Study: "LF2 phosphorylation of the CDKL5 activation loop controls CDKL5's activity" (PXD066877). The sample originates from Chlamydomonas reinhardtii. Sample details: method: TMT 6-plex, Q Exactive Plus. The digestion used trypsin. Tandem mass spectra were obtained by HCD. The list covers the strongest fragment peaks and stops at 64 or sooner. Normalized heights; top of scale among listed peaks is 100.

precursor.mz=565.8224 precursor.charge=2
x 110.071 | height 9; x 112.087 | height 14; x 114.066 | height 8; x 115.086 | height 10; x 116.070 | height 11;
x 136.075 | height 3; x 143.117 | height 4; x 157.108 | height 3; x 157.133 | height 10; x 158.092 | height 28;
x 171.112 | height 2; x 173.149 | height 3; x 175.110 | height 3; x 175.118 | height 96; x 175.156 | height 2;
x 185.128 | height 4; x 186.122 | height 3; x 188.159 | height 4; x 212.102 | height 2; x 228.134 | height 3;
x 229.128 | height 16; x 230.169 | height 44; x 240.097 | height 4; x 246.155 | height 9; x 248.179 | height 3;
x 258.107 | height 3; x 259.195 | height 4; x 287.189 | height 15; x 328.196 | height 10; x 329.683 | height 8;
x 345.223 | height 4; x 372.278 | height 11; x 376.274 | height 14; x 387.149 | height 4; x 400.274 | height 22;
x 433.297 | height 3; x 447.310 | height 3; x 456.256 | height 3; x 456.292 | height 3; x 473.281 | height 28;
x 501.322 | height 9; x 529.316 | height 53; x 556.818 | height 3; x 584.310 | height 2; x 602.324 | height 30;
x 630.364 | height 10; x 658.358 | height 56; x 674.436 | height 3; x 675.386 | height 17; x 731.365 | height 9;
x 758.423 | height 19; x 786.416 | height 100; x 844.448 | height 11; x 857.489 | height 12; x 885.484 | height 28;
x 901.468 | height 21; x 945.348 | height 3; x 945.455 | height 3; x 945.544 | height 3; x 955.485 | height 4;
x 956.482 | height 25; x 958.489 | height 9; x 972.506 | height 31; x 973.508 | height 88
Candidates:
- [TMT6plex]-GLEEQVAR (prob. 99%)
Modifications: a TMT 6/10/11-plex tag on the N-terminus
Theoretical neutral mass: 1129.6294 Da
Explained intensity: 68%
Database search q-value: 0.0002
Precursor neutral mass: 1129.630 Da
Fragment ions:
ion	m/z
immonium R-NH3	112.087
VA-CO internal	143.117
y1-H2O	157.108
y1-NH3	158.092
VA internal	171.112
y1	175.118
QV internal	228.134
y2-NH3	229.128
tag ion	230.169
EQ-H2O internal	240.097
y2	246.155
EQ internal	258.107
a1	259.195
b1	287.189
y3-NH3	328.196
y3	345.223
a2	372.278
EEQ internal	387.149
b2	400.274
y4-NH3	456.256
y4	473.281
a3	501.322
b3	529.316
prec-H2O^2+	556.818
y5-H2O	584.310
y5	602.324
a4	630.364
b4	658.358
y6	731.365
a5	758.423
b5	786.416
y7	844.448
a6	857.489
b6	885.484